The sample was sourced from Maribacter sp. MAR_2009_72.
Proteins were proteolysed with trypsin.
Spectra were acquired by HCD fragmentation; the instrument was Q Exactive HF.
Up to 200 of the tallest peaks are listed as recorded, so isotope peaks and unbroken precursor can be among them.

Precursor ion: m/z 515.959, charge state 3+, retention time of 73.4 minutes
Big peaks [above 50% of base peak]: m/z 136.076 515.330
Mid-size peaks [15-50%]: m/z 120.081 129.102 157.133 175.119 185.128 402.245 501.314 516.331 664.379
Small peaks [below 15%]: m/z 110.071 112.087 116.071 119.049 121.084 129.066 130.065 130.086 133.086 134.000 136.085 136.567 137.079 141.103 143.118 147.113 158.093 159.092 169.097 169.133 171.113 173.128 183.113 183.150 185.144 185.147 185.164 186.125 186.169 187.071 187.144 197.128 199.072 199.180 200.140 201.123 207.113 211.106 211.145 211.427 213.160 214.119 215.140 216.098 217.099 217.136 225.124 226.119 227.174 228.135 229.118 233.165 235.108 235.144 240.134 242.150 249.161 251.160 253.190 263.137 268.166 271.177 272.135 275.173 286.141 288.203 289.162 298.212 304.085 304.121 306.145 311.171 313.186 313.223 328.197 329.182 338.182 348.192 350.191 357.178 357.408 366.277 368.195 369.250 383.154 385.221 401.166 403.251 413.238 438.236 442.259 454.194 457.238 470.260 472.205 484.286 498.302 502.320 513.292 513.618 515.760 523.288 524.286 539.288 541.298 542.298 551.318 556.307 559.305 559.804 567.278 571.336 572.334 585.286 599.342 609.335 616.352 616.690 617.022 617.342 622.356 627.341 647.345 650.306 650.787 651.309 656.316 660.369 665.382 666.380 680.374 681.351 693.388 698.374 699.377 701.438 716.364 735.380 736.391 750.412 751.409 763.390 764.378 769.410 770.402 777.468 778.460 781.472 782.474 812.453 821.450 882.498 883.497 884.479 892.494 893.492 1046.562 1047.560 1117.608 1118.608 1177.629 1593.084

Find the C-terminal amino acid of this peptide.
Arginine, i.e. R.

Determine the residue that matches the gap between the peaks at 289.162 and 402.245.
The difference is 113.083, which corresponds to leucine or isoleucine (L/I), residue mass 113.084.

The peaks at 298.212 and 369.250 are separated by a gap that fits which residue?
Spacing 71.038 -> alanine (A), residue mass 71.037.

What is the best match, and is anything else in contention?
LAIAN[Deamidated]GIDLYVLNR (prob. 95%)

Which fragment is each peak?
112.087 immonium R-NH3, 136.076 immonium Y, 137.079 immonium Y isotope, 143.118 int(GI-CO), 157.133 a(2), 158.093 y(1)-NH3, 171.113 int(GI), 175.119 y(1), 185.128 b(2), 185.164 int(VL-CO), 186.169 int(VL-CO) isotope, 187.071 int(AN[Deamidated]), 200.140 int(LN-CO), 201.123 int(ID-CO), 213.160 int(VL), 228.135 int(LN), 229.118 int(ID), 235.144 int(YV-CO), 251.160 y(4)++, 263.137 int(YV), 272.135 y(2)-NH3, 286.141 int(N[Deamidated]GI), 289.162 y(2), 298.212 b(3), 357.178 int(IAN[Deamidated]G), 369.250 b(4), 385.221 y(3)-NH3, 401.166 int(N[Deamidated]GID), 402.245 y(3), 403.251 y(3) isotope, 438.236 y(7)-NH3++, 501.314 y(4), 502.320 y(4) isotope, 523.288 b(6)-H2O, 541.298 b(6), 542.298 b(6) isotope, 647.345 y(5)-NH3, 664.379 y(5), 665.382 y(5) isotope, 666.380 y(5) 2nd isotope, 769.410 b(8), 777.468 y(6), 882.498 b(9), 883.497 b(9) isotope, 892.494 y(7), 893.492 y(7) isotope, 1177.629 y(10)